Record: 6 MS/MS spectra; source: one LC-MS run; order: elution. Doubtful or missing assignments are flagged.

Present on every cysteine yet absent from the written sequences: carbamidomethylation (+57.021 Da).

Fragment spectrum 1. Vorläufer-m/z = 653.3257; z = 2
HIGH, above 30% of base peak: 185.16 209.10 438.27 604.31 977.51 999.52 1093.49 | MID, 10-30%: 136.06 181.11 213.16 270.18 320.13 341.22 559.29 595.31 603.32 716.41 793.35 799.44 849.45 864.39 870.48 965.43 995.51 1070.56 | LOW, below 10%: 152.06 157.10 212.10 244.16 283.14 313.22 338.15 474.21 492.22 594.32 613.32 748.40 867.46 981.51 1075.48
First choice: LVGATATSS[Phospho]PPPK - 75%; LVGATATS[Phospho]SPPPK - 20%
Organism: Homo sapiens
Ions assigned (best match):
int(VG) 157.10
a2+ 185.16
b2+ 213.16
y2+ 244.16
b3+ 270.18
a4+ 313.22
b4+ 341.22
y4+ 438.27
y9-H2O++ 474.21
y6-H3PO4+ 594.32
y7+ 793.35
y8+ 864.39
b10-H3PO4+ 867.46
b10+ 965.43
y11-H3PO4+ 995.51
y11-H2O+ 1075.48
y11+ 1093.49

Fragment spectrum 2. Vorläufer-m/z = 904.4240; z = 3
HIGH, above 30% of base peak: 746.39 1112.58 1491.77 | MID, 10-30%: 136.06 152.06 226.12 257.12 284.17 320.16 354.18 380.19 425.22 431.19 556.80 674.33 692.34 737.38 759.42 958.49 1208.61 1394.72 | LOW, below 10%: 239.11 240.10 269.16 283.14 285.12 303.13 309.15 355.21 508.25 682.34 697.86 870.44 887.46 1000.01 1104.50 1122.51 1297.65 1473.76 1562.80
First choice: SSQQPST[Phospho]PQQAPPGQPQQGTFVAHK - 95%; SSQQPS[Phospho]TPQQAPPGQPQQGTFVAHK - 5%
Theoretical neutral mass: 2710.2501 Da
Organism: Homo sapiens
Ions assigned (best match):
int(QP) 226.12
int(QQ) 257.12
int(PGQ) 283.14
y2+ 284.17
b3-H2O+ 285.12
b3+ 303.13
int(QQP) 354.18
y3+ 355.21
int(PPGQ) 380.19
int(PQQA) 425.22
b4+ 431.19
int(PGQPQ) 508.25
y10++ 556.80
y13++ 697.86
y14-H2O++ 737.38
y14++ 746.39
y7+ 759.42
y8-NH3+ 870.44
y8+ 887.46
y18++ 958.49
y19-H3PO4++ 1000.01
y10+ 1112.58
b11-H3PO4+ 1122.51
y12+ 1297.65
y13+ 1394.72
y14-H2O+ 1473.76
y14+ 1491.77
y15+ 1562.80

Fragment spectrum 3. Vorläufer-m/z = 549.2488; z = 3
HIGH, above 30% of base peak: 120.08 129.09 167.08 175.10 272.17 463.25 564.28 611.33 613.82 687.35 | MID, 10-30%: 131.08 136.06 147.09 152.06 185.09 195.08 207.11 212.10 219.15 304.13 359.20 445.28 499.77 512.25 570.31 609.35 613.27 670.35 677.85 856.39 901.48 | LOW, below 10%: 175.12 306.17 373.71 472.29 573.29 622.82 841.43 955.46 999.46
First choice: SSFVSDNSLNRS[Phospho]PR - 50%; SSFVSDNS[Phospho]LNRSPR - 45%
Organism: Homo sapiens
Ions assigned (best match):
imm F 120.08
y1+ 175.12
y2+ 272.17
b3-H2O+ 304.13
y8-H3PO4++ 463.25
y8++ 512.25
y10-H3PO4++ 564.28
y5-H3PO4+ 611.33
y10++ 613.27
y11-H3PO4++ 613.82
y12-H3PO4++ 687.35

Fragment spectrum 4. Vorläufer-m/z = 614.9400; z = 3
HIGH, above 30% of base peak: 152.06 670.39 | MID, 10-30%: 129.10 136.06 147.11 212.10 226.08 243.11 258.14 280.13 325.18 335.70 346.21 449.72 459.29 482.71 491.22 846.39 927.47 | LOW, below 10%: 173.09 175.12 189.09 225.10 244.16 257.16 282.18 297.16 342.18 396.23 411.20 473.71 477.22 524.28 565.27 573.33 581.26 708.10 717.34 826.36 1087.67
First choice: QNVSTSNSGS[Phospho]MPNLAQK - 55%; QNVSTSNS[Phospho]GSMPNLAQK - 15%; QNVS[Phospho]TSNSGSMPNLAQK - 15%; QNVSTS[Phospho]NSGSMPNLAQK - 10%
Organism: Homo sapiens
Ions assigned (best match):
y1-H2O+ 129.10
y1+ 147.11
int(ST) 189.09
int(PN) 212.10
b2-H2O+ 225.10
b2-NH3+ 226.08
b2+ 243.11
y2-H2O+ 257.16
y2-NH3+ 258.14
y6++ 335.70
b3+ 342.18
y3+ 346.21
int(PNLA) 396.23
b4-H2O+ 411.20
y4+ 459.29
int(PNLAQ) 524.28
y5+ 573.33
y6+ 670.39
y9-H3PO4+ 927.47

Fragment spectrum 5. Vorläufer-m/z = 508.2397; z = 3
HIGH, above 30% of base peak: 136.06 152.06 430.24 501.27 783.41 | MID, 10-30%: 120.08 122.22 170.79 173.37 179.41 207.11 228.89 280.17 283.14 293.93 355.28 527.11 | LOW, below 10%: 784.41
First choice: SFS[Phospho]PLQPGQAPTGR - 45%; S[Phospho]FSPLQPGQAPTGR - 15%; none of these - 40%
Ions assigned (best match):
imm F 120.08
a2+ 207.11
int(QPG) 283.14
y4+ 430.24
y5+ 501.27
y8+ 783.41

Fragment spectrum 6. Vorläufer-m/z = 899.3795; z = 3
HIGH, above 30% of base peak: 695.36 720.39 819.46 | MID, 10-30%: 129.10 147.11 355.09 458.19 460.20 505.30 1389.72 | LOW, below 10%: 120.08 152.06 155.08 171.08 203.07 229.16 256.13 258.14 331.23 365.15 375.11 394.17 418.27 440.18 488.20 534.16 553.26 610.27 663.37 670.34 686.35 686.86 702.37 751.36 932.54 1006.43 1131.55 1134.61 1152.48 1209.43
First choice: SDDGLS[Phospho]TASS[Phospho]PEPGTSDLVGSASSALK - 30%; SDDGLSTAS[Phospho]S[Phospho]PEPGTSDLVGSASSALK - 30%; SDDGLST[Phospho]ASS[Phospho]PEPGTSDLVGSASSALK - 20%; SDDGLS[Phospho]TAS[Phospho]SPEPGTSDLVGSASSALK - 10%
Organism: Homo sapiens
Ions assigned (best match):
y1-H2O+ 129.10
y1+ 147.11
int(PG) 155.08
b2+ 203.07
int(PGT) 256.13
y3+ 331.23
b4+ 375.11
y4+ 418.27
int(PGTSD) 458.19
a5+ 460.20
b5+ 488.20
y5+ 505.30
y7+ 663.37
y15-H2O++ 686.35
y15++ 695.36
y8-H2O+ 702.37
y8+ 720.39
y9+ 819.46
y10+ 932.54
y12+ 1134.61
b12-H3PO4+ 1209.43
y15+ 1389.72

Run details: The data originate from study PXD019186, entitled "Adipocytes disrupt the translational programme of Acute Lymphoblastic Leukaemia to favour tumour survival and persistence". Origin (species): Homo sapiens. The study asks how bone marrow adipocytes change the signalling of acute lymphoblastic leukaemia cells. Nalm-6 cells were co-cultured with 3T3-L1 adipocytes or pre-adipocytes for 24 or 72 h, then profiled by label-free phosphoproteomics. There were two biological replicates per condition, each injected twice. Experimental condition: strain: Nalm-6; material: leukaemia cells isolated from co-culture; health: acute lymphoblastic leukaemia; medium: RPMI 1640 with 10% FBS; extract: phosphopeptides (TiO2 enrichment). Digestion protease: trypsin. Instrument | Q Exactive.